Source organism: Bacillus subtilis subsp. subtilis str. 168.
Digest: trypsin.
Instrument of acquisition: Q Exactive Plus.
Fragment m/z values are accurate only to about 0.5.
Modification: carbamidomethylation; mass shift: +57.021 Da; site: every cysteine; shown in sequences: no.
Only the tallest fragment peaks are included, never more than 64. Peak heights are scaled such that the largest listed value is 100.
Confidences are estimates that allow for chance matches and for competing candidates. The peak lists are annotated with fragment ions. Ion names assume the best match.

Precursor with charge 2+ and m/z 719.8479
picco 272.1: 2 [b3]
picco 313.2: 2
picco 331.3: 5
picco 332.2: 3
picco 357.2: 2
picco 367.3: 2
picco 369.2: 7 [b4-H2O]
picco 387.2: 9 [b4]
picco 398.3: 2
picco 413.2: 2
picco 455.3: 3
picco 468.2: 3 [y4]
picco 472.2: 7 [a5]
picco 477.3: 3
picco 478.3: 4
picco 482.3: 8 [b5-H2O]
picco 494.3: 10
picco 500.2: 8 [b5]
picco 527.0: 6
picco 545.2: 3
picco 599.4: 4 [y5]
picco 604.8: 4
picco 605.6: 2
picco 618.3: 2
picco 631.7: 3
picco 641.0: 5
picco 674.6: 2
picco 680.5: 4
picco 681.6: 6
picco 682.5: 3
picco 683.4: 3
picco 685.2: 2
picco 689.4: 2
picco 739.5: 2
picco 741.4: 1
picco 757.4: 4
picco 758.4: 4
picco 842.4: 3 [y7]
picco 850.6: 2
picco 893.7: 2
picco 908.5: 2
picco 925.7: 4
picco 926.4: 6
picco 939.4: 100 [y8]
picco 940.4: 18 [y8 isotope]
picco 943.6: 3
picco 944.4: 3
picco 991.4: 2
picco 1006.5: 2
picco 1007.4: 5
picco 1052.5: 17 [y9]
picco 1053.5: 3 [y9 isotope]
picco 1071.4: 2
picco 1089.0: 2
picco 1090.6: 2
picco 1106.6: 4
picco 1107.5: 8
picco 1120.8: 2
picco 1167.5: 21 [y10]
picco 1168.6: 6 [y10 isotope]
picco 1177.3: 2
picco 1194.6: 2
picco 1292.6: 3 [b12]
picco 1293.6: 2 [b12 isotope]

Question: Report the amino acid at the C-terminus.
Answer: Lysine [K].

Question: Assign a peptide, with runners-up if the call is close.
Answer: {"TGIDLPNEMTGYK": "99%"}